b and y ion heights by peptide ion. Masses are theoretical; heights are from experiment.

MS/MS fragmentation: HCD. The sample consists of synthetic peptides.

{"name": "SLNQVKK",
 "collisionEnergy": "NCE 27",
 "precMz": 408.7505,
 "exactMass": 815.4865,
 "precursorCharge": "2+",
 "peaks": [[147.113, 1899, "y_1"], [201.123, 2500, "b_2"], [275.208, 1200, "y_2"], [308.692, 1000, "y_5++"], [315.166, 300, "b_3"], [365.235, 1400, "y_6++"], [374.276, 800, "y_3"], [443.225, 700, "b_4"], [502.335, 900, "y_4"], [542.293, 400, "b_5"], [616.378, 10000, "y_5"], [729.462, 300, "y_6"]]}

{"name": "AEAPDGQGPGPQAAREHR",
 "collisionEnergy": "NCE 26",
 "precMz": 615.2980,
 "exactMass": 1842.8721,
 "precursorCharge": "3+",
 "peaks": [[201.087, 3436, "b_2"], [272.124, 1718, "b_3"], [312.178, 312, "y_2"], [559.794, 937, "y_10++"], [588.305, 2967, "y_11++"], [652.334, 469, "y_12++"], [669.284, 312, "b_7"], [680.845, 2031, "y_13++"], [738.359, 1562, "y_14++"], [786.885, 10000, "y_15++"], [822.404, 3436, "y_16++"]]}

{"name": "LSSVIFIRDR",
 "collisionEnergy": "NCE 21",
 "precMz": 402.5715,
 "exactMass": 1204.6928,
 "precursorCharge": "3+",
 "peaks": [[175.119, 300, "y_1"], [201.123, 900, "b_2"], [353.703, 200, "y_5++"], [410.245, 1400, "y_6++"], [459.780, 600, "y_7++"], [503.296, 7300, "y_8++"], [546.812, 10000, "y_9++"]]}

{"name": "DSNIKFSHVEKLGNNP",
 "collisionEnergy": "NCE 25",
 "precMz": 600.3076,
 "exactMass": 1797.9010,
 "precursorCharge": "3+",
 "peaks": [[116.071, 10000, "y_1"], [317.109, 1428, "b_3"], [465.227, 4285, "b_8++"], [514.762, 2856, "b_9++"], [685.365, 2856, "y_12++"], [741.907, 1428, "y_13++"], [771.400, 2856, "y_7"], [785.405, 2856, "b_14++"], [842.426, 10000, "b_15++"], [870.468, 2856, "y_8"]]}

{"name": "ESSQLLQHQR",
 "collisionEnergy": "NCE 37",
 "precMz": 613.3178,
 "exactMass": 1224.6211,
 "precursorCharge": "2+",
 "peaks": [[175.119, 2600, "y_1"], [217.082, 1000, "b_2"], [303.178, 3000, "y_2"], [304.114, 200, "b_3"], [341.193, 300, "y_5++"], [397.735, 400, "y_6++"], [432.173, 600, "b_4"], [440.236, 5400, "y_3"], [505.281, 800, "y_8++"], [545.257, 500, "b_5"], [548.797, 500, "y_9++"], [568.295, 7202, "y_4"], [681.379, 10000, "y_5"], [794.463, 7002, "y_6"], [922.522, 1500, "y_7"], [1009.554, 1801, "y_8"], [1096.586, 300, "y_9"]]}

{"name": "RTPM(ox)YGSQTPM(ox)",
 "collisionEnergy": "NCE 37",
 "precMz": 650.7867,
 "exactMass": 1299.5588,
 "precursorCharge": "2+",
 "peaks": [[166.053, 2100, "y_1"], [258.156, 300, "b_2"], [263.106, 10000, "y_2"], [361.668, 100, "b_6++"], [364.154, 500, "y_3"], [502.244, 500, "b_4"], [665.308, 200, "b_5"], [722.329, 400, "b_6"], [809.361, 400, "b_7"], [937.420, 500, "b_8"], [1038.467, 800, "b_9"]]}

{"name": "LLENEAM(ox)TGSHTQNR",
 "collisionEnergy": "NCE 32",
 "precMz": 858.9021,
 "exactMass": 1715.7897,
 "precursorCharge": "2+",
 "peaks": [[175.119, 1500, "y_1"], [227.175, 5400, "b_2"], [289.162, 3401, "y_2"], [356.218, 2300, "b_3"], [417.220, 2500, "y_3"], [518.268, 5601, "y_4"], [655.327, 4399, "y_5"], [681.297, 2400, "y_12++"], [742.359, 4199, "y_6"], [745.818, 3101, "y_13++"], [799.381, 10000, "y_7"], [900.428, 7100, "y_8"], [1047.464, 3000, "y_9"], [1118.501, 4700, "y_10"], [1247.543, 2200, "y_11"]]}

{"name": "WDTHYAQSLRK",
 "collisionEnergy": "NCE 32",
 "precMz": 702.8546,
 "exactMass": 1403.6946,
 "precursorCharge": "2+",
 "peaks": [[147.113, 200, "y_1"], [302.114, 1300, "b_2"], [303.214, 500, "y_2"], [403.161, 200, "b_3"], [416.298, 200, "y_3"], [495.209, 700, "b_8++"], [501.778, 4099, "y_8++"], [503.330, 1200, "y_4"], [540.220, 1899, "b_4"], [552.301, 7300, "y_9++"], [609.815, 2900, "y_10++"], [629.802, 1300, "b_10++"], [631.389, 1899, "y_5"], [702.426, 10000, "y_6"], [774.321, 800, "b_6"], [865.489, 9302, "y_7"], [902.379, 200, "b_7"], [1002.548, 2100, "y_8"], [1102.495, 100, "b_9"], [1103.596, 900, "y_9"], [1218.623, 600, "y_10"]]}

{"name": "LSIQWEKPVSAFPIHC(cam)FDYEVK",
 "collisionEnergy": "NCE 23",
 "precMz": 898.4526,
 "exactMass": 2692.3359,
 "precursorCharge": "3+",
 "peaks": [[147.113, 3101, "y_1"], [201.123, 900, "b_2"], [246.181, 6001, "y_2"], [442.266, 2400, "b_4"], [538.287, 4900, "y_4"], [541.306, 500, "b_9++"], [549.240, 4199, "y_8++"], [620.340, 600, "b_11++"], [628.345, 1400, "b_5"], [653.314, 500, "y_5"], [654.308, 10000, "y_10++"], [693.874, 500, "b_12++"], [727.842, 1500, "y_11++"], [757.388, 2000, "b_6"], [763.361, 500, "y_12++"], [798.943, 500, "b_14++"], [800.383, 500, "y_6"], [867.472, 2800, "b_15++"], [885.483, 1200, "b_7"], [904.937, 5601, "y_15++"], [947.488, 1100, "b_16++"], [960.413, 3101, "y_7"], [968.985, 3501, "y_16++"], [1033.506, 2200, "y_17++"], [1078.535, 3799, "b_18++"], [1081.604, 800, "b_9"], [1097.472, 3101, "y_8"], [1126.546, 4700, "y_18++"], [1190.575, 600, "y_19++"], [1210.556, 1200, "y_9"], [1224.588, 5498, "b_20++"], [1239.673, 1600, "b_11"], [1274.122, 1300, "b_21++"], [1307.609, 3999, "y_10"], [1386.742, 2300, "b_12"], [1454.677, 500, "y_11"], [1596.878, 800, "b_14"]]}